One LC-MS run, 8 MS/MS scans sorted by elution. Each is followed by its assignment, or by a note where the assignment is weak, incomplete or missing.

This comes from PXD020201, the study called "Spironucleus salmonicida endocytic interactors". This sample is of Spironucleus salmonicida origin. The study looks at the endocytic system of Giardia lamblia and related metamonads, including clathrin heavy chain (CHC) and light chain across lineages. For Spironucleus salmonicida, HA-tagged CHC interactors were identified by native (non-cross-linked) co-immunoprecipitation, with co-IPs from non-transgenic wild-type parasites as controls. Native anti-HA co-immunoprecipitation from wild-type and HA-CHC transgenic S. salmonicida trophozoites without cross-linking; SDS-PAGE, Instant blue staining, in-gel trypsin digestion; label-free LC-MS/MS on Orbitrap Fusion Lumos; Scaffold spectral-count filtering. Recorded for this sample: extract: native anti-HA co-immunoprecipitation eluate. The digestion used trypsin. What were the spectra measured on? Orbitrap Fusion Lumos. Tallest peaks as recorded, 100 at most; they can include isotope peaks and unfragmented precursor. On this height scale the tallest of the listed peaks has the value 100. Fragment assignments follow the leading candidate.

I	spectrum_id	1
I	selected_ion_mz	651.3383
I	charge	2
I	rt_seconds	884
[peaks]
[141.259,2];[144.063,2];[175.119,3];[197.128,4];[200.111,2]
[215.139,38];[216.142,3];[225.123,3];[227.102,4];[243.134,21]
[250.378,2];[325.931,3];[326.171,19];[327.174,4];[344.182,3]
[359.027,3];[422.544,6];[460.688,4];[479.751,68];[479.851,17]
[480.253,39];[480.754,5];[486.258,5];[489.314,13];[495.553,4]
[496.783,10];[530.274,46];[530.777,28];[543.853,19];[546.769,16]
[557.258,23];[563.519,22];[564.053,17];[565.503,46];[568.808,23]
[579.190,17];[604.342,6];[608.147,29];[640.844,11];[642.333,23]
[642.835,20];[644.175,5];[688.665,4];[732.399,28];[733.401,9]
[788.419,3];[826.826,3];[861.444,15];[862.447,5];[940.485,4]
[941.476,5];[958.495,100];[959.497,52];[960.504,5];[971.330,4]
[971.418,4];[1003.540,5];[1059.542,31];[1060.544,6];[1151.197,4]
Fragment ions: 175.119: y1+, 489.314: y4+, 604.342: y5+, 732.399: y6+, 861.444: y7+, 958.495: y8+, 479.751: y8++, 1059.542: y9+, 530.274: y9++, 243.134: b2+, 344.182: b3+, 940.485: y8-H2O+, 941.476: y8-NH3+, 225.123: b2-H2O+, 326.171: b3-H2O+, 215.139: a2+, 642.333: precursor-H2O++, 227.102: int(PE), 216.142: a2+ 13C, 327.174: b3-H2O+ 13C, 480.253: y8++ 13C, 480.754: y8++ 13C2, 530.777: y9++ 13C, 642.835: precursor-H2O++ 13C, 733.401: y6+ 13C, 862.447: y7+ 13C, 959.497: y8+ 13C, 960.504: y8+ 13C2, 1060.544: y9+ 13C
Putative peptide: EITPEQDSKVR
Reliability: 0.99
PTMs: none
Cleavages seen: 7 of 10
From protein: Elongation factor 2 (SS50377_15477, V6LIQ4)

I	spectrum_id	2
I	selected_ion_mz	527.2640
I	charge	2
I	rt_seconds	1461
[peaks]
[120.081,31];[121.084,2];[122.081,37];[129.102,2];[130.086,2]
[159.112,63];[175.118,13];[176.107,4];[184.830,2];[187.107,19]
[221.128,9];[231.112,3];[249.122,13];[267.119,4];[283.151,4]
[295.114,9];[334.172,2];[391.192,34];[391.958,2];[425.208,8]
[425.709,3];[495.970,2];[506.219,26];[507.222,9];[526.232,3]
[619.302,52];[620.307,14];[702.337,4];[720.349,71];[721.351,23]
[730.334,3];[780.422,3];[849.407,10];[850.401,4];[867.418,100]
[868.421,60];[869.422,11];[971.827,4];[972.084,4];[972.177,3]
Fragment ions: 175.118: y1+, 391.192: y3+, 506.219: y4+, 619.302: y5+, 720.349: y6+, 867.418: y7+, 187.107: b2+, 334.172: b3+, 702.337: y6-H2O+, 849.407: y7-H2O+, 425.208: y7-H2O++, 159.112: a2+, 221.128: int(FT-CO), 231.112: int(FT-H2O), 249.122: int(FT), 120.081: Imm-F, 121.084: Imm-F 13C, 425.709: y7-H2O++ 13C, 507.222: y4+ 13C, 620.307: y5+ 13C, 721.351: y6+ 13C, 868.421: y7+ 13C, 869.422: y7+ 13C2
Putative peptide: SVFTLDSER
Reliability: 0.99
PTMs: none
Cleavages seen: 6 of 8
From protein: valine--tRNA ligase (SS50377_14244, V6LLW3)

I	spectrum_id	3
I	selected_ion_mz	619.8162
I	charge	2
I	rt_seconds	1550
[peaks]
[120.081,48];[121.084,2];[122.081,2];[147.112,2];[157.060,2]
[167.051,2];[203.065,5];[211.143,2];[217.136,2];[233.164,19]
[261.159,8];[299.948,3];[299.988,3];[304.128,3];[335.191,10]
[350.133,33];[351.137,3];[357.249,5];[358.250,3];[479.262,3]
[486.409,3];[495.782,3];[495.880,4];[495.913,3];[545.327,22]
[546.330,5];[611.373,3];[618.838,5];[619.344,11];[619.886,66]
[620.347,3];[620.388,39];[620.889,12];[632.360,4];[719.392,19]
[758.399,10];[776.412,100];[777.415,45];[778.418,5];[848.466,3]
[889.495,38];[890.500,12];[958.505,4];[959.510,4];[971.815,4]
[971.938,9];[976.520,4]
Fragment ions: 147.112: y1+, 335.191: y3+, 545.327: y5+, 632.360: y6+, 719.392: y7+, 776.412: y8+, 889.495: y9+, 203.065: b2+, 350.133: b3+, 758.399: y8-H2O+, 211.143: int(PL), 233.164: int(FL-CO), 261.159: int(FL), 120.081: Imm-F, 121.084: Imm-F 13C, 351.137: b3+ 13C, 546.330: y5+ 13C, 777.415: y8+ 13C, 778.418: y8+ 13C2, 890.500: y9+ 13C
Putative peptide: SDFLGSSPLTSK
Reliability: 0.99
PTMs: none
Cleavages seen: 8 of 11
From protein: Leucine-rich repeat-containing protein (SS50377_14214, V6LLT2)

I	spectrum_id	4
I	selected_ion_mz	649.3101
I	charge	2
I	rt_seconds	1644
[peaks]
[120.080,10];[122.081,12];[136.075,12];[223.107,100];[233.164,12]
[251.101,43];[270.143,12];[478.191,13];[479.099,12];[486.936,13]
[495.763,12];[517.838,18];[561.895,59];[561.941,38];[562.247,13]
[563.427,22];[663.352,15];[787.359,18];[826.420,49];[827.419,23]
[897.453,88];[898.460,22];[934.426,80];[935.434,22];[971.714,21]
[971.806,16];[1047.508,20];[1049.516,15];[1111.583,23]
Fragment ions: 787.359: y6+, 934.426: y7+, 1047.508: y8+, 251.101: b2+, 223.107: a2+, 478.191: int(DQYA), 120.080: Imm-F, 136.075: Imm-Y, 935.434: y7+ 13C
Putative peptide: SYLFDQYAYK
Reliability: 0.90
PTMs: none
Cleavages seen: 3 of 9

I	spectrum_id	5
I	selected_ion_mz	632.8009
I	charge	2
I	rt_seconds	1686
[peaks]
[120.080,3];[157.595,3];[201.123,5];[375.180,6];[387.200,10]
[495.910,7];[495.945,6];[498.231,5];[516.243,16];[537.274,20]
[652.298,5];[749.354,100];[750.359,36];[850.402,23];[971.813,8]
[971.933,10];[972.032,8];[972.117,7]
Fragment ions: 537.274: y4+, 652.298: y5+, 749.354: y6+, 375.180: y6++, 850.402: y7+, 516.243: b5+, 498.231: b5-H2O+, 201.123: int(VT), 120.080: Imm-F, 750.359: y6+ 13C
Putative peptide: [Gln->pyro-Glu]-QGFVTPDQFSR
Reliability: 0.90
PTMs: cyclisation to pyroglutamate on the N-terminus
Cleavages seen: 4 of 10

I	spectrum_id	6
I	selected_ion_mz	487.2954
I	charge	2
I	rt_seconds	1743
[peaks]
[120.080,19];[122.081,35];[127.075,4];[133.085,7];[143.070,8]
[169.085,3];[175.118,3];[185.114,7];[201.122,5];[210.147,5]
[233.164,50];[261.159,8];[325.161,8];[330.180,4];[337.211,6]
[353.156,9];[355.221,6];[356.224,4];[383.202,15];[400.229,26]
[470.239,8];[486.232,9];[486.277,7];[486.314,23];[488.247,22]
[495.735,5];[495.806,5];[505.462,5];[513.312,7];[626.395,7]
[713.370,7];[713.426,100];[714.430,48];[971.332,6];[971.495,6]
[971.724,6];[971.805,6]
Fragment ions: 175.118: y1+, 400.229: y3+, 513.312: y4+, 626.395: y5+, 713.426: y6+, 261.159: b2+, 383.202: y3-NH3+, 330.180: b3-H2O+, 233.164: a2+, 201.122: int(IS), 120.080: Imm-F, 714.430: y6+ 13C
Putative peptide: FISLIPQR
Reliability: 0.99
PTMs: none
Cleavages seen: 5 of 7
From protein: DNA topoisomerase (SS50377_10197, V6M7K9)

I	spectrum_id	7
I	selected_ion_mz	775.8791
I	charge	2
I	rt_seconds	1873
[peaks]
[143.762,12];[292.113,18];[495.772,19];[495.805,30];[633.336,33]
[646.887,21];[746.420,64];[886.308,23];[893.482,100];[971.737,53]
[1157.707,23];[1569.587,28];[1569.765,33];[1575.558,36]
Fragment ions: 633.336: y6+, 746.420: y7+, 893.482: y8+
Putative peptide: ANDEDLFILNAGMK
Reliability: 0.60

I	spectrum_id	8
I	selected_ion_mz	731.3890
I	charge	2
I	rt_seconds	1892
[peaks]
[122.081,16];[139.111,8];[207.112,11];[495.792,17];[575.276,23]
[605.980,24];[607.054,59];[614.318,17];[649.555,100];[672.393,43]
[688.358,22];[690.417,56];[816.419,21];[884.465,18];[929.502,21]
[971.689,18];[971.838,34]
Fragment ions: 575.276: y5+, 688.358: y6+, 816.419: y7+, 929.502: y8+, 207.112: a2+
Putative peptide: SFANLLQITPSDR
Reliability: 0.90
PTMs: none
Cleavages seen: 4 of 12
From protein: Uncharacterized protein (SS50377_10906, V6LYL3)